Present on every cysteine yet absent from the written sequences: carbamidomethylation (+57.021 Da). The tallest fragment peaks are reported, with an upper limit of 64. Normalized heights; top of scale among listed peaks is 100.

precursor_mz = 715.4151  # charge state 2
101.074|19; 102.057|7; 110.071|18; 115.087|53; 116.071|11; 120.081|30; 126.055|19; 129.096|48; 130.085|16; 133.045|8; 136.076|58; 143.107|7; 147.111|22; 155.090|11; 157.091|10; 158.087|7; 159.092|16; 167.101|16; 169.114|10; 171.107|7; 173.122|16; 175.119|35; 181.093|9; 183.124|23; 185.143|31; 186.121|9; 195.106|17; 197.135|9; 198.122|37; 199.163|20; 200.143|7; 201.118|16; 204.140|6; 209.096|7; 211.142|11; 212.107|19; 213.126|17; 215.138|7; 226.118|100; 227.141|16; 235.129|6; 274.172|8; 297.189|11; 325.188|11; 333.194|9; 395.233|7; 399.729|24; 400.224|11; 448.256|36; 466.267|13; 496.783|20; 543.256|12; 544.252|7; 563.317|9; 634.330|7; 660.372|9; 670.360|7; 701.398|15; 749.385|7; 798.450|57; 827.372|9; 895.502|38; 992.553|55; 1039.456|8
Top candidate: VLPQPPPPSLAWK, 99%
Mods: none | Chemical formula: C70H108N16O16 | Matched intensity: 27% | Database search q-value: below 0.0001 | Protein: Cyclic nucleotide-gated channel beta-1 (Cngb1, E1AZ71) | Location: 209-221 | Organism: Mus musculus | Observed mass: 1428.816 Da | Order taken from the database: V1-Q4, P8-A11
Ions assigned:
130.085 → y1-17
147.111 → y1
159.092 → Imm-W
333.194 → y2
399.729 → y7^2+
448.256 → y8^2+
466.267 → internal PPSLA
496.783 → y9^2+
563.317 → internal PPPSLA
701.398 → y6
798.450 → y7
895.502 → y8
992.553 → y9

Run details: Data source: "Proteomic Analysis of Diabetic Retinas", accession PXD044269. The sample was obtained from Mus musculus. Enzyme used for proteolysis: trypsin. The instrument used was LTQ Orbitrap Velos.